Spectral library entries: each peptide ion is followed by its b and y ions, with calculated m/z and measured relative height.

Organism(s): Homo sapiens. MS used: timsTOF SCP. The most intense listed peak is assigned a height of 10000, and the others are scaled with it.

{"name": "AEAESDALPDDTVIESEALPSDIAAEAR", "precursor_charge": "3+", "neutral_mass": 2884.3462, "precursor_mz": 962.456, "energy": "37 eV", "ions": [[375.199,6333,"y3"],[401.167,7437,"b4"],[446.236,3508,"y4"],[465.238,6860,"y9^2+"],[488.199,4922,"b5"],[517.273,2878,"y5"],[521.780,3142,"y10^2+"],[603.226,3298,"b6"],[630.357,5288,"y6"],[665.336,2932,"y13^2+"],[674.263,5024,"b7"],[745.384,2932,"y7"],[786.399,5186,"y15^2+"],[787.347,10000,"b8"],[832.416,5918,"y8"],[929.469,5757,"y9"],[1042.553,3193,"y10"],[1050.011,3665,"y20^2+"],[1113.590,3508,"y11"],[1114.453,6494,"b11"],[1215.501,471,"b12"],[1314.570,3403,"b13"],[1427.654,3979,"b14"]]}

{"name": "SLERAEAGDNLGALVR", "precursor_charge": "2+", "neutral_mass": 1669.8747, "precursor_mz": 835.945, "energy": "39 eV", "ions": [[330.166,9668,"b3"],[486.267,3000,"b4"],[742.457,6665,"y7"],[757.384,4333,"b7"],[929.432,3667,"b9"],[985.543,10000,"y10"],[1043.475,4917,"b10"],[1213.581,5166,"b12"]]}

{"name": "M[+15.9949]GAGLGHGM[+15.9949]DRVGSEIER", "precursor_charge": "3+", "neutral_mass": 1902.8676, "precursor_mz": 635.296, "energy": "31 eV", "ions": [[317.164,4192,"y5^2+"],[333.123,454,"b4"],[446.207,3789,"b5"],[473.259,3989,"y8^2+"],[503.228,2474,"b6"],[632.801,3789,"y11^2+"],[633.320,4141,"y5"],[636.285,10000,"b13^2+"],[690.342,3384,"y6"],[701.331,7119,"y12^2+"],[729.841,3889,"y13^2+"],[786.383,3989,"y14^2+"],[814.894,6113,"y15^2+"],[850.413,5654,"y16^2+"],[878.923,6919,"y17^2+"]]}

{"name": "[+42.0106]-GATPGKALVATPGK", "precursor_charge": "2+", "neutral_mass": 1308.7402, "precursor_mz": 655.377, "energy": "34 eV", "ions": [[301.187,10000,"y3"],[402.235,5815,"y4"],[473.272,5356,"y5"],[554.293,3765,"b6"],[572.340,7153,"y6"],[625.330,2301,"b7"],[685.424,7949,"y7"],[738.414,3264,"b8"],[756.461,7656,"y8"],[837.483,2930,"b9"],[908.520,2092,"b10"],[1009.568,4644,"b11"],[1038.631,1589,"y11"]]}

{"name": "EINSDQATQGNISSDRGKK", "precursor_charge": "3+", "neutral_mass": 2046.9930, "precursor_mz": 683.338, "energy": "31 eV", "ions": [[444.209,3506,"b4"],[531.289,6191,"y10^2+"],[559.236,3118,"b5"],[595.318,3464,"y11^2+"],[645.842,2727,"y12^2+"],[681.360,5972,"y13^2+"],[690.389,3982,"y6"],[745.390,10000,"y14^2+"],[777.421,3550,"y7"],[802.903,3809,"y15^2+"],[846.419,3896,"y16^2+"],[903.440,3118,"y17^2+"],[1061.570,3464,"y10"]]}

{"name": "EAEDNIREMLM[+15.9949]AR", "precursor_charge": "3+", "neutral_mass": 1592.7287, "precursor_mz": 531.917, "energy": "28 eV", "ions": [[201.087,7349,"b2"],[246.156,3149,"y2"],[253.641,9170,"y4^2+"],[393.191,5195,"y3"],[461.733,10000,"y7^2+"],[506.276,5083,"y4"],[518.276,6631,"y8^2+"],[575.297,4973,"y9^2+"],[632.810,9448,"y10^2+"],[637.316,5415,"y5"],[697.332,6519,"y11^2+"],[732.850,5361,"y12^2+"],[766.359,2927,"y6"]]}

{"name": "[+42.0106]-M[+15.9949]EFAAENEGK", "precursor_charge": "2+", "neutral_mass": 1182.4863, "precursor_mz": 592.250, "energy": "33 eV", "ions": [[319.096,10000,"b2"],[333.177,6445,"y3"],[447.220,6777,"y4"],[466.164,658,"b3"],[537.201,4343,"b4"],[576.262,4277,"y5"],[647.299,6514,"y6"],[718.337,7236,"y7"],[865.405,8945,"y8"],[994.448,4670,"y9"]]}